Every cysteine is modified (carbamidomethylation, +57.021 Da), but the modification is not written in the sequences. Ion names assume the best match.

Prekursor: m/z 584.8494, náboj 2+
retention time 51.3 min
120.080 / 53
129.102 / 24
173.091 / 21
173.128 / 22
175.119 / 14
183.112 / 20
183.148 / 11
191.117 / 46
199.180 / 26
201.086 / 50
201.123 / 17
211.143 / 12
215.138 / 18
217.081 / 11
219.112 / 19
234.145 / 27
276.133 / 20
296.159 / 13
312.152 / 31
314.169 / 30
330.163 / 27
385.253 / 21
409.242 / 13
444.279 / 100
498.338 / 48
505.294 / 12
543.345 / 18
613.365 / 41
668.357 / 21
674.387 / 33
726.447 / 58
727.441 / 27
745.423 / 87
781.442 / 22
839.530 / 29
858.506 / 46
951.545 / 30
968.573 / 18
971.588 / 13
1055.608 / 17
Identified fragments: y1 +R at 175.119, y3 +PI at 385.253, y4 +I at 498.338, y5 +D at 613.365, y6 +I at 726.447, y7 +I at 839.530, y8 +E at 968.573, y9 +S at 1055.608, b2 +LS at 201.123, b3 +E at 330.163, y8-NH3 at 951.545, b2-H2O at 183.112, b3-H2O at 312.152, a2 at 173.128
Assignment: LSEIIDIPIR (0.99)
Modifications: none; Calculated mass: 1167.6863 Da; Precursor mass error: -1.8 ppm; Share of listed intensity explained: 34%; Bond coverage: 8 of 9; Species: Caenorhabditis elegans; Order taken from the database: P8-I9

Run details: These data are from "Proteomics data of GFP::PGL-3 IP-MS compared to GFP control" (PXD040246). The sample material stems from Caenorhabditis elegans. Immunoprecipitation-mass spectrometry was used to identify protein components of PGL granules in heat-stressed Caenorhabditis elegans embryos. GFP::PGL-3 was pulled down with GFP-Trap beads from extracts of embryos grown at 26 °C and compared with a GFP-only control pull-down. Sample details: material: embryos; treatment: heat stress (26 °C); extract: GFP-Trap immunoprecipitation. Proteins were subjected to digestion with trypsin. Peptides were fragmented with HCD and the spectra were recorded on Orbitrap Exploris 480.